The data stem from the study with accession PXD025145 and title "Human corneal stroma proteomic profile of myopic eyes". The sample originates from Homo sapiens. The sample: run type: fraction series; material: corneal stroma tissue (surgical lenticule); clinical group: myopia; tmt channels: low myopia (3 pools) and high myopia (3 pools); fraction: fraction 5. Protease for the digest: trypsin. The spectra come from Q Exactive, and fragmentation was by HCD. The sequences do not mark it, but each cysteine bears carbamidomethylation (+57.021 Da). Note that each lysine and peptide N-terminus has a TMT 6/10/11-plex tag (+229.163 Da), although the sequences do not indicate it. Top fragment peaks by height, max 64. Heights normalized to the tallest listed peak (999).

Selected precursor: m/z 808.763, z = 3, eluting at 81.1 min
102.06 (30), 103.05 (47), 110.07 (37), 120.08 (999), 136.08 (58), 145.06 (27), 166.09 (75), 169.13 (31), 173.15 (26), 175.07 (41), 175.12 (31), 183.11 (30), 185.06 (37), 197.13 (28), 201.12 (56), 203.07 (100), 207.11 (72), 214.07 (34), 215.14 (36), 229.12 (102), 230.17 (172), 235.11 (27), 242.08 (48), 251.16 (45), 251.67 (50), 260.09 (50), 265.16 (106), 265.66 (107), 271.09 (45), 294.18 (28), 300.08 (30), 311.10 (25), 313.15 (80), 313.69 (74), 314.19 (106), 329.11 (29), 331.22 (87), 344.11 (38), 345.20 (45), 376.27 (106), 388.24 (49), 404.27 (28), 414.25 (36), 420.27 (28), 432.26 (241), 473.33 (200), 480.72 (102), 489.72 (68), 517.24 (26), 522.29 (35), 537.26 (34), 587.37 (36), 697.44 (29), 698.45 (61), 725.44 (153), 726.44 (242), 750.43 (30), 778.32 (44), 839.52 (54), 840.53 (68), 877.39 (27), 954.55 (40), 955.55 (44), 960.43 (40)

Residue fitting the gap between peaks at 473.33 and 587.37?
The gap is 114.04, which matches asparagine (N), residue mass 114.04.

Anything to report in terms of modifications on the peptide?
Yes. To be listed: deamidation on N1.

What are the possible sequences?
N(deam)GDTCVTLLDLELYNPK
Probability correct: 99%

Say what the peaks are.
376.27 y1, 473.33 y2, 587.37 y3, 750.43 y4, 432.26 y5++, 345.20 b1, 517.24 b3, 778.32 b5, 877.39 b6, 960.43 b7-H2O, 102.06 E immonium, 136.08 Y immonium, 230.17 tag ion

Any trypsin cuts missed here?
Missed cleavages: none.